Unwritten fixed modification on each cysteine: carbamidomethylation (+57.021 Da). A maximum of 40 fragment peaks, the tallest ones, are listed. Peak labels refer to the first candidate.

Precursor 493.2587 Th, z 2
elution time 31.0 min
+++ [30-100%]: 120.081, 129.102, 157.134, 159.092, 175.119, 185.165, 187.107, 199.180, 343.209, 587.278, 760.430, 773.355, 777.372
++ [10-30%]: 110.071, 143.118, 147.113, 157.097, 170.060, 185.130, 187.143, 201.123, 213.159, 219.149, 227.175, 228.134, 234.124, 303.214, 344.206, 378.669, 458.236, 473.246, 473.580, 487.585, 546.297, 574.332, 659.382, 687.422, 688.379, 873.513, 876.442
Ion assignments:
mz,ion
175.119,y1+
343.209,y3+
458.236,y4+
587.278,y5+
773.355,y6+
213.159,b2+
378.669,y6-NH3++
185.165,a2+
159.092,immonium W
Match: VLWEDPAR
Certainty: 0.99
Molecular formula: C45H68N12O13
Calculated monoisotopic mass: 984.5029 Da
Intensity explained: 39%
From protein: Dehydrogenase/reductase SDR family member 4 (DHRS4, Q8SPU8)
Residues: 223-230
Taxon: Bos taurus
Precursor neutral mass: 984.503 Da

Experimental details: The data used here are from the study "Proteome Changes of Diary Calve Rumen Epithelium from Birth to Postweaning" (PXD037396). Species sampled: Bos taurus. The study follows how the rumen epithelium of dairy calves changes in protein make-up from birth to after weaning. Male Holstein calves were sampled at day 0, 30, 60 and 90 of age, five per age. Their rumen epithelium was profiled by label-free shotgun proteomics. Recorded for this sample: strain: Holstein; material: rumen epithelium. The peptides result from digestion with trypsin. Setup: Q Exactive HF, HCD.